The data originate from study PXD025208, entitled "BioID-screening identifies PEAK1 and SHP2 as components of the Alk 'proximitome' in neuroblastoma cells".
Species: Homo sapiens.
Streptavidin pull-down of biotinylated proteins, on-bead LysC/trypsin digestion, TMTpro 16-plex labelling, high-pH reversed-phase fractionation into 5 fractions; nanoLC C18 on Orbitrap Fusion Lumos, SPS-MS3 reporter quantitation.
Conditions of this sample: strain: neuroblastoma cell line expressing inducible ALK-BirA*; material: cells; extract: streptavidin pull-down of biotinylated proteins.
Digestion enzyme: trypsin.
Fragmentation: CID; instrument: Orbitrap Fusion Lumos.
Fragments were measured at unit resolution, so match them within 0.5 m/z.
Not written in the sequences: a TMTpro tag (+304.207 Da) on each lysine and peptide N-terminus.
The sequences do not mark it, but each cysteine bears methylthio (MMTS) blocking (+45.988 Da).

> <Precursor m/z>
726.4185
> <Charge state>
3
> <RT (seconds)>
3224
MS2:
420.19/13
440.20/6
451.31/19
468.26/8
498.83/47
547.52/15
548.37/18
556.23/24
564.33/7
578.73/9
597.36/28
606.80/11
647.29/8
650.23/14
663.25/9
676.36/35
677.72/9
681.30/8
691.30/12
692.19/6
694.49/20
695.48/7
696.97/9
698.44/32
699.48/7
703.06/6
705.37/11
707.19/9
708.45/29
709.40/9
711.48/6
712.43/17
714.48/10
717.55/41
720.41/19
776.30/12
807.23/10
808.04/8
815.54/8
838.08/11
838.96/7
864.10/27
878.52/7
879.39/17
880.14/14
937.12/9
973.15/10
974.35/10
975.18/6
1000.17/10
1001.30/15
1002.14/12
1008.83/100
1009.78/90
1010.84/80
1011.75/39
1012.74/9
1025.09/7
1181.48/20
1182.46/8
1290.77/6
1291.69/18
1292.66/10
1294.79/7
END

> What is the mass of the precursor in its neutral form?
2176.234 Da, i.e. (m/z − 1.00728) × 3.

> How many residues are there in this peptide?
The peptide has 11 residues.

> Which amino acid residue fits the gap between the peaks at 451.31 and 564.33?
It works out to 113.02, which fits leucine or isoleucine (L/I) (residue mass 113.08).

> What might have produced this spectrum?
  DASNWSTDKLK | 99%

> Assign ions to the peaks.
y3^2 (498.83), b10^2 (864.10), b8 (1181.48), prec-H2O^3 (720.41), y1 (451.31), y10^2 (879.39), y6^2 (650.23), b1 (420.19), y5^2 (606.80), b8 M+1 (1182.46), b5 (878.52), y2 (564.33)

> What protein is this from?
Activator of 90 kDa heat shock protein ATPase homolog 1 (AHSA1, O95433), residues 31 to 41.